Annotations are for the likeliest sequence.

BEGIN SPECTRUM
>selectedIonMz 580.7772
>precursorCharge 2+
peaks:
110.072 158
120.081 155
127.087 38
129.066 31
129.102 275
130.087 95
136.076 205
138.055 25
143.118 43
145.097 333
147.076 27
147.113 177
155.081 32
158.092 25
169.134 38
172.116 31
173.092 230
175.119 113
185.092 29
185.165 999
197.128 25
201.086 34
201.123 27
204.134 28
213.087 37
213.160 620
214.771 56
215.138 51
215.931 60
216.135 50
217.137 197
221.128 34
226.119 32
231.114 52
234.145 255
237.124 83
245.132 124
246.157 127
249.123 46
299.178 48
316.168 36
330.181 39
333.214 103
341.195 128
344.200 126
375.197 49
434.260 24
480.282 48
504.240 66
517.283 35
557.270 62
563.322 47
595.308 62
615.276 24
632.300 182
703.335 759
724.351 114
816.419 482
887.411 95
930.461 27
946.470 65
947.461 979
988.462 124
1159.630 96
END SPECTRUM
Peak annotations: y1 (147.11) | y2 (234.15) | y3 (333.21) | y4 (480.28) | y5 (595.31) | y6 (724.35) | y7 (887.41) | y8 (988.46) | b2 (173.09) | y1-H2O (129.10) | y1-NH3 (130.09) | y2-H2O (216.14) | b2-H2O (155.08) | a2 (145.10) | immonium F (120.08) | immonium Y (136.08)
Likeliest peptide: TATYEDFVSK, confident
Mods: none
Molecular formula: C52H77N11O19
Theoretical neutral mass: 1159.5397 Da
Explained intensity: 27%
Bonds covered: 8 of 9
Protein: ADF-H domain-containing protein (LOC100839676, I1GLK0)
Protein positions: 49-58
Protein's organism: Brachypodium distachyon
Observed mass: 1159.540 Da

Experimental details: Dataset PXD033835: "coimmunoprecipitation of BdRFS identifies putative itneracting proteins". Species of origin: Brachypodium distachyon. Experimental condition: material: leaf; health: healthy; extract: co-immunoprecipitation eluate, in-gel trypsin digest. The proteins were cleaved with trypsin. The instrument was Q Exactive HF. These are deconvoluted peaks, so an ion of higher charge, the precursor included, can appear at its 1+ m/z.